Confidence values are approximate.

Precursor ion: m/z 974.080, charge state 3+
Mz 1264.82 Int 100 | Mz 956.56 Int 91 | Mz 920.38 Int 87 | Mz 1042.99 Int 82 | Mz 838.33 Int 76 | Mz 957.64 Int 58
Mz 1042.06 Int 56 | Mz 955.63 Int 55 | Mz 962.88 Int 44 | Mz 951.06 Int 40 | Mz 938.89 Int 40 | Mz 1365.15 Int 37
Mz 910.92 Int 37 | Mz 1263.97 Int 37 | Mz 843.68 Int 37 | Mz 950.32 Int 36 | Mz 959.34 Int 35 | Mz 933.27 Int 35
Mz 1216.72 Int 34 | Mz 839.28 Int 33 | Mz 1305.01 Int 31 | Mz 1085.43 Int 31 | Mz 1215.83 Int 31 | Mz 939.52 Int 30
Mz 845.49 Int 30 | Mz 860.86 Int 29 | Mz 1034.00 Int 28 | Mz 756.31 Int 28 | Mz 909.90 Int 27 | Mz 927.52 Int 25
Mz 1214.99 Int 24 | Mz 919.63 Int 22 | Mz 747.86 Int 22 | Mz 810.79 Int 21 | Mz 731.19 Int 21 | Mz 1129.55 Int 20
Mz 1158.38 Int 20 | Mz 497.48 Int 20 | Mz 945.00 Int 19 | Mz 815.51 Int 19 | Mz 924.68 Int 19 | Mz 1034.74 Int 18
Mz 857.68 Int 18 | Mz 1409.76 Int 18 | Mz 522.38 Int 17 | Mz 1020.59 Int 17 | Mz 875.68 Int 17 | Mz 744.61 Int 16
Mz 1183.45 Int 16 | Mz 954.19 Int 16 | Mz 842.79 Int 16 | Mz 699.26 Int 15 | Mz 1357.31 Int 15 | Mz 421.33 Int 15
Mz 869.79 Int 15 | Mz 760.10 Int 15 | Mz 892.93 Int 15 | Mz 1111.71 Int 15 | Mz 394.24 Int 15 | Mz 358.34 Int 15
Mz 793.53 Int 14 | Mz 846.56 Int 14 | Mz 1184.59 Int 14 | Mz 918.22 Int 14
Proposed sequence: SDNSSHPQKDEGDNPETIMSSGNVNSSS
Estimated probability: 90%
Alternatives: none in contention
Chemical formula: C113H178N36O53S | Calculated monoisotopic mass: 2919.2061 Da | Intensity explained: 23% | Protein: Sphingosine 1-phosphate receptor 1 (S1PR1, P21453) | Location: 355-382 | Protein's organism: Homo sapiens | Observed mass: 2919.218 Da
Marked peaks: 394.24 -> y4, 699.26 -> b13^2, 756.31 -> b14^2, 838.33 -> y9, 839.28 -> y9 M+1, 869.79 -> b16^2, 910.92 -> b17-18^2, 1034.74 -> y20^2, 1042.06 -> b19^2, 1085.43 -> b20^2, 1183.45 -> y12, 1184.59 -> y12 M+1, 1215.83 -> y23^2, 1263.97 -> b24^2, 1409.76 -> y14

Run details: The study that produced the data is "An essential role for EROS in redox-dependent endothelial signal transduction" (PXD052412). Organism(s): Homo sapiens. Experimental condition: strain: HUVEC; material: cells. Protease: trypsin. Precursors were fragmented using CID; instrument: LTQ Orbitrap Elite. Fragment masses are of low resolution, good to about 0.5 m/z.